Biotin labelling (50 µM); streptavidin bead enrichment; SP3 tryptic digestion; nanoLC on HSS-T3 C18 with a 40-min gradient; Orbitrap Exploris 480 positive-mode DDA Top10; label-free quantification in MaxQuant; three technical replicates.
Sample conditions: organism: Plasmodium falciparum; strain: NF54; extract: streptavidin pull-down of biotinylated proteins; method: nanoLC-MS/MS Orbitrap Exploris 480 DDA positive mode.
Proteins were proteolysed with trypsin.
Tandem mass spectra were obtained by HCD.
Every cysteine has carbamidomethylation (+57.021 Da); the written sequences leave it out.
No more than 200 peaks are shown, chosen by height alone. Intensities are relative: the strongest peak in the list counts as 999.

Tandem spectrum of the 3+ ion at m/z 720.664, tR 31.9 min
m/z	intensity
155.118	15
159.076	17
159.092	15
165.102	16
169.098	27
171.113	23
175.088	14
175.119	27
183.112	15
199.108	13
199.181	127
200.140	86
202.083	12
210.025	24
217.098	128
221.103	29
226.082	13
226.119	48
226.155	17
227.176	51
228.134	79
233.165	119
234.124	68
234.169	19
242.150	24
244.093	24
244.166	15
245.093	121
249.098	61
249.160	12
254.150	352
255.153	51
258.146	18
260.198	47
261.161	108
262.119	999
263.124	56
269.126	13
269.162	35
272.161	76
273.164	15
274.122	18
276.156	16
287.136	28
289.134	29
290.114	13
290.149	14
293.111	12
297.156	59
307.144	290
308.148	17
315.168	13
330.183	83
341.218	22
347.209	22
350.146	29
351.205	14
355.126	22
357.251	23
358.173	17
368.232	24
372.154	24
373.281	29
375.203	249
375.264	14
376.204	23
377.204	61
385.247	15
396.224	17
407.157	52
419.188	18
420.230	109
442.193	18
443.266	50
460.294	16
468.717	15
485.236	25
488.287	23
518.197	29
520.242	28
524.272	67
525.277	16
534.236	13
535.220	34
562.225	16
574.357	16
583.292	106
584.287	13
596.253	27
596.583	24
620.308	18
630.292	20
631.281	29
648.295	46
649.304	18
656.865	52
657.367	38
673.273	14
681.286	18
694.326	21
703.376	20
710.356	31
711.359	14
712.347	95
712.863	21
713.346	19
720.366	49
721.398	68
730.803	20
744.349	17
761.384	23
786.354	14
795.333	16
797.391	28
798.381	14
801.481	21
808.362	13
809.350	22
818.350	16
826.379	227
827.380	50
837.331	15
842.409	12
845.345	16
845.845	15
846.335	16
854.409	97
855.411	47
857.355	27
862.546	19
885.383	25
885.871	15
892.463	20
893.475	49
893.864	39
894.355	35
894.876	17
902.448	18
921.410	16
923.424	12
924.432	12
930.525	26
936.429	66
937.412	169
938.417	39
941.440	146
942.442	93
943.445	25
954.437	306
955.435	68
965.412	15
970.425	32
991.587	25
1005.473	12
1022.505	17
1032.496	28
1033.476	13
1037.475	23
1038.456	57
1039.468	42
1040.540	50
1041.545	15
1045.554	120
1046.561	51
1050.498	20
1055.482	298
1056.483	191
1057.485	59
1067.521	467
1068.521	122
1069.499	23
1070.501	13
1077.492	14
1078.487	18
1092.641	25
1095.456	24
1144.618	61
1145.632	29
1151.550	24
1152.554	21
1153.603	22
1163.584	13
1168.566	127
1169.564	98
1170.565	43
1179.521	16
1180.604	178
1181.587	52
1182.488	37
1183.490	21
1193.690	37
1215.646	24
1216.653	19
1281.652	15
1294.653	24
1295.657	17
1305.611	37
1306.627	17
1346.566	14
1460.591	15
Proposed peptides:
1) FLLPTENYSYNHFDEDR	90%
Modified residues: none; Theoretical neutral mass: 2158.9596 Da; Explained intensity: 5%; Bonds covered: 11 of 16; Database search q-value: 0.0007; Order taken from the database: F1-L2, T5-N7, Y10-N11, F13-D14
Peak identities: 175.119 y1 | 290.149 y2 | 419.188 y3 | 681.286 y5 | 818.350 y6 | 1095.456 y8 | 1182.488 y9 | 673.273 y10++ | 845.345 y13++ | 893.864 y14++ | 596.253 y14+++ | 261.161 b2 | 233.165 a2 | 234.169 a2 13C | 596.583 y14+++ 13C | 845.845 y13++ 13C | 1183.490 y9 13C
Apparently also in the isolation window: AGPAVDENISNILK (2+, m/z 720.89): 226.119 b3 | 260.198 y2 | 297.156 b4 | 373.281 y3 | 396.224 b5 | 574.357 y5 | 801.481 y7 | 930.525 y8 | 1045.554 y9 | 1144.618 y10 | 1181.587 b12